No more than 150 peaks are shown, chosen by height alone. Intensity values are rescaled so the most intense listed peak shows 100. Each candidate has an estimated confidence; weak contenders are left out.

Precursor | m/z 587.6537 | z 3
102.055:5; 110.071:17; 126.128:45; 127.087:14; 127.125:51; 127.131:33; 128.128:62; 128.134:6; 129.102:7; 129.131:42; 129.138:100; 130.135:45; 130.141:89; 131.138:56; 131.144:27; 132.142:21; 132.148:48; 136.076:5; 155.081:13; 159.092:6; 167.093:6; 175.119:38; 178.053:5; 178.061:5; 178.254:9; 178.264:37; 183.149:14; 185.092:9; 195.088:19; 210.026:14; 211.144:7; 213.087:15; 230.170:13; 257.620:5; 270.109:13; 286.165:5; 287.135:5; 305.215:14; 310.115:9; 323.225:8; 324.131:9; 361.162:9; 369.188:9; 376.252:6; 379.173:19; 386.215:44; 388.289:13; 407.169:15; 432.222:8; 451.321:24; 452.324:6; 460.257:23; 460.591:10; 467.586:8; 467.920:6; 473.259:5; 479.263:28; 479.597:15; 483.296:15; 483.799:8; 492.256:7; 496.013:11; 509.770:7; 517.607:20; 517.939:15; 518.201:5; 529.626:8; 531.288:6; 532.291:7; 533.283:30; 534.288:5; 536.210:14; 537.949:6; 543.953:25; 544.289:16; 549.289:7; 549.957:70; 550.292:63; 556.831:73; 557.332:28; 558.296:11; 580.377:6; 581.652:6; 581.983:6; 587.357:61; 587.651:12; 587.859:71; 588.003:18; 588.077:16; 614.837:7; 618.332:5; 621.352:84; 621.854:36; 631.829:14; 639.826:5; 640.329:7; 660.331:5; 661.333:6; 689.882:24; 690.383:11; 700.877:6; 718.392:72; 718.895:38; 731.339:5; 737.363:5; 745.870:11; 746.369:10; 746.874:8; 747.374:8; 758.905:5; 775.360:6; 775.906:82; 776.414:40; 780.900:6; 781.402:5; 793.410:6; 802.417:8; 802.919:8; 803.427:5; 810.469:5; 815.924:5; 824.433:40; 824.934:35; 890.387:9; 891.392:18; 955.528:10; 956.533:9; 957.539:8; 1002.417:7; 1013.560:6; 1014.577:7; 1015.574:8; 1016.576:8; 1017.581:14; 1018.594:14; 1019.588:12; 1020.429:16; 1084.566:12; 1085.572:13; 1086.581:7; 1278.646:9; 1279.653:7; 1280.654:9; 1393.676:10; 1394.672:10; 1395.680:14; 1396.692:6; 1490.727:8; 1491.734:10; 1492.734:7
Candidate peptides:
- LPDGHEFK[+304.2071]FPNR (prob. 99%)
Mods: a TMTpro tag on K8
Molecular formula: C75[13C]7H122N20[15N]2O21
Calculated monoisotopic mass: 1759.9330 Da
Intensity explained: 62%
Bond coverage: 10 of 11
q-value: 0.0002
Protein: Galectin-1 (Lgals1, P16045)
Species: Mus musculus
Order not shown by the fragments: P10-N11
Peak labels: 102.06 immonium E, 110.07 immonium H, 126.13 reporter, 127.13 reporter, 127.13 reporter, 128.13 reporter, 128.13 reporter, 129.13 reporter, 129.14 reporter, 130.14 reporter, 130.14 reporter, 131.14 reporter, 131.14 reporter, 132.14 reporter, 132.15 reporter, 175.12 y1, 183.15 a2, 211.14 b2, 270.11 internal-PDG, 305.22 cleaved tag, 310.12 internal-DGH, 324.13 internal-GHE, 369.19 y3-17, 386.22 y3, 407.17 internal-PDGH, 479.26 y9(3+), 479.60 y9(3+) iso1, 483.30 y5(2+), 483.80 y5(2+) iso1, 517.61 y10(3+), 517.94 y10(3+) iso1, 533.28 y4, 534.29 y4 iso1, 536.21 internal-PDGHE, 549.96 y11(3+), 550.29 y11(3+) iso1, 556.83 y6(2+), 557.33 y6(2+) iso1, 581.65 parent-18(3+), 581.98 parent-18(3+) iso1, 587.65 parent(3+), 614.84 b8(2+), 621.35 y7(2+), 621.85 y7(2+) iso1, 689.88 y8(2+), 690.38 y8(2+) iso1, 718.39 y9(2+), 718.90 y9(2+) iso1, 775.91 y10(2+), 776.41 y10(2+) iso1, 815.92 y11-17(2+), 824.43 y11(2+), 824.93 y11(2+) iso1

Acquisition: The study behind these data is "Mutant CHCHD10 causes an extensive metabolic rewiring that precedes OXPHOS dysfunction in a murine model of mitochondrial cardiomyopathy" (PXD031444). Organism(s): Mus musculus. Digestion protease: trypsin. Mass spectrometer: Orbitrap Fusion Lumos. Fragmentation method: HCD.